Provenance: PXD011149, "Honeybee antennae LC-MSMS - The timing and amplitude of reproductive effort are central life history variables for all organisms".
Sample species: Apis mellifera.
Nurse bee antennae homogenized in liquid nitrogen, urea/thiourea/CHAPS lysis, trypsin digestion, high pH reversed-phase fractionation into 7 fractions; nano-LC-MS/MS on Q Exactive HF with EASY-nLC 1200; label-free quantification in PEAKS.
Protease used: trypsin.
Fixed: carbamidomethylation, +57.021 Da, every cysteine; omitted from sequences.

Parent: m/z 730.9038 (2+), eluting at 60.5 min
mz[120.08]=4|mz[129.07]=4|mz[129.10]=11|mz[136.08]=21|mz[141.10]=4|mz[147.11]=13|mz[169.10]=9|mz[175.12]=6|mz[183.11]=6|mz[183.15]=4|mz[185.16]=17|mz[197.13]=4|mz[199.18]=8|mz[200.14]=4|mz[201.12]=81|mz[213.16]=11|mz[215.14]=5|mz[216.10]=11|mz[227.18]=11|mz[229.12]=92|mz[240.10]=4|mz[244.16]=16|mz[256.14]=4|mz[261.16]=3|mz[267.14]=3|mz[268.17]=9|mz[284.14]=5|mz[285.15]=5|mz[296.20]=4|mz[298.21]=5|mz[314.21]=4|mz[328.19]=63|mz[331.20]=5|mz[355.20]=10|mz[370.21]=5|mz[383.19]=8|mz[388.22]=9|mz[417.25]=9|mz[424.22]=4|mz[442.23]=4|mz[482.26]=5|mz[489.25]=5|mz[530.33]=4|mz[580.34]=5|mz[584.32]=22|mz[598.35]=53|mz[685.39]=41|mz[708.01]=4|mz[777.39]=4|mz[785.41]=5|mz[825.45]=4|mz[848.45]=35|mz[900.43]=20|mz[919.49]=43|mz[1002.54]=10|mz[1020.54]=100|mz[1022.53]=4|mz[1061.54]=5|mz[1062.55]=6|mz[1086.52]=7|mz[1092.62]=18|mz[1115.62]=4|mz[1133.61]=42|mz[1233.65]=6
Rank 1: DIVITAYSPLGSPK - almost certain, 99%
PTMs: none; Formula: C67H109N15O21; Intensity explained: 74%; Bonds covered: 11 of 13; Order not fixed by the main ion series: D1-I2, P9-L10
Peaks accounted for: 147.11 (y1) | 244.16 (y2) | 331.20 (y3) | 388.22 (y4) | 598.35 (y6) | 685.39 (y7) | 848.45 (y8) | 919.49 (y9) | 1020.54 (y10) | 1133.61 (y11) | 229.12 (b2) | 328.19 (b3) | 129.10 (y1-H2O) | 370.21 (y4-H2O) | 580.34 (y6-H2O) | 1002.54 (y10-H2O) | 1115.62 (y11-H2O) | 201.12 (a2) | 185.16 (internal IV-CO) | 197.13 (internal IT-H2O) | 213.16 (internal IV) | 215.14 (internal IT) | 268.17 (internal PLG) | 296.20 (internal VIT-H2O) | 314.21 (internal VIT) | 355.20 (internal SPLG) | 136.08 (Y immonium)